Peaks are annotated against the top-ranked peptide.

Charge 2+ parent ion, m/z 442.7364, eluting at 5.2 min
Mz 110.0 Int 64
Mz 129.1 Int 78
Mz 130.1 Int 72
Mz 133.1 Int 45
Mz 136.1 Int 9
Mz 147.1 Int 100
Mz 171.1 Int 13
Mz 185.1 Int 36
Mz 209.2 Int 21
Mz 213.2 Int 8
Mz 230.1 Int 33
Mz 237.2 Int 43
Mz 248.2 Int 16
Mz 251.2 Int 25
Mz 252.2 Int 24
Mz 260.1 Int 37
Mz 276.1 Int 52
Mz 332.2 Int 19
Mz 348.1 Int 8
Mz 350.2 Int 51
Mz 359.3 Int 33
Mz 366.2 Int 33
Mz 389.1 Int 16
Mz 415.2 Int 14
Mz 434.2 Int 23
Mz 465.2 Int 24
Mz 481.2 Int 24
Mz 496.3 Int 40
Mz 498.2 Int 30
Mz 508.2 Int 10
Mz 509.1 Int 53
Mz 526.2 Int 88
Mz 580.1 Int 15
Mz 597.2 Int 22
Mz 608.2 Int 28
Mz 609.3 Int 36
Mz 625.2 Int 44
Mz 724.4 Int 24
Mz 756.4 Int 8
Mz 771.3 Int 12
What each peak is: 147.1 is y1 +K; 276.1 is y2 +E; 389.1 is y3 +L; 526.2 is y4 +H; 771.3 is y6 +MN; 359.3 is b3 +LMN; 496.3 is b4 +H; 609.3 is b5 +L; 129.1 is y1-H2O; 110.0 is Imm-H
Candidate peptides: {"LMNHLEK": "75%"}

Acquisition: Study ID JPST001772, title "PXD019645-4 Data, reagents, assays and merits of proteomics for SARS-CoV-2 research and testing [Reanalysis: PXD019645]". Peptides were generated by digestion with trypsin. Tandem mass spectra were obtained on Orbitrap Fusion Lumos. Fragment tolerance: 0.5 m/z.